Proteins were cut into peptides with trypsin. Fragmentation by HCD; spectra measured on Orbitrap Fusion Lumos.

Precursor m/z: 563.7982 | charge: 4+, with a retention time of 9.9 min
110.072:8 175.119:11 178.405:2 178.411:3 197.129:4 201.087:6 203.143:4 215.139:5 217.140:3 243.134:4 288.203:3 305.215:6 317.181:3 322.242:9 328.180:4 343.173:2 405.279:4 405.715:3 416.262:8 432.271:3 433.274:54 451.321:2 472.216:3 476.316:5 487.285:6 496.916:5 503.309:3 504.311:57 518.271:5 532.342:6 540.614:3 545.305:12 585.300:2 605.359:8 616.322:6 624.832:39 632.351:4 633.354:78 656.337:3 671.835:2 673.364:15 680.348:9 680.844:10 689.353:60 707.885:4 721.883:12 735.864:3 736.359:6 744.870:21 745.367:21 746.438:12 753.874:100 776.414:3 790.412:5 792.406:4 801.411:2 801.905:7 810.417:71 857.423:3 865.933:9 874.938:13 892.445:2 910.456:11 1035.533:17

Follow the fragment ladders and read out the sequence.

The precursor at m/z 563.7982 with charge 4+ has a neutral mass of 2251.164 Da.

The y ions, taken from the C-terminus, build up from water plus a proton (19.018):
y1 175.119: +156.101 = R
y2 288.203: +113.084 = L/I
y3 416.262: +128.059 = Q
y4 545.305: +129.043 = E
y5 673.364: +128.059 = Q
y6 810.417: +137.053 = H
y8 1035.533: +225.116 = a gap consistent with P + Q
Spacing between the final y ion and MH+: 1216.64 = a gap of unknown composition

b series, N-terminal residue first, counted from a proton (1.007):
b1 433.274: +432.267 = Q with the terminal +304.21
b2 504.311: +71.037 = A
b3 633.354: +129.043 = E
b4 746.438: +113.084 = L/I

Joining the ladders at b 746.438 and y 1035.533: 471.21 = a gap of unknown composition

These singly charged ions give only part of the sequence: (tmtpro)-QAEL{471.21}{225.116}HQEQLR. L stands for leucine or isoleucine, which have the same mass.

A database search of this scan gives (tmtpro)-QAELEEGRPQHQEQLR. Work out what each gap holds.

- EEGR: calculated 471.208, observed 471.21
- PQ: calculated 225.111, observed 225.116
Calculated mass 2251.163 Da; observed 2251.164 Da.

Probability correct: 99%
Fragment annotation: 175.119 y(1)+ +R, 288.203 y(2)+ +L, 416.262 y(3)+ +Q, 545.305 y(4)+ +E, 673.364 y(5)+ +Q, 810.417 y(6)+ +H, 405.715 y(6)++, 1035.533 y(8)+ +PQ, 518.271 y(8)++, 624.832 y(10)++ +GR, 689.353 y(11)++ +E, 753.874 y(12)++ +E, 540.614 y(13)+++ +L, 874.938 y(14)++ +E, 910.456 y(15)++ +A, 433.274 b(1)+ +(tmtpro)-Q, 504.311 b(2)+ +A, 633.354 b(3)+ +E, 746.438 b(4)+ +L, 721.883 b(10)++, 790.412 b(11)++ +H, 656.337 y(5)-NH3+, 328.180 y(5)-H2O++, 792.406 y(6)-H2O+, 680.348 y(11)-H2O++, 680.844 y(11)-NH3++, 744.870 y(12)-H2O++, 745.367 y(12)-NH3++, 801.411 y(13)-H2O++, 801.905 y(13)-NH3++, 865.933 y(14)-H2O++, 487.285 b(2)-NH3+, 616.322 b(3)-NH3+, 405.279 a(1)+, 476.316 a(2)+, 605.359 a(3)+, 201.087 AE internal, 215.139 EL-CO internal, 243.134 EL internal, 343.173 EGR internal, 472.216 EEGR internal, 110.072 Imm-H, 305.215 tag ion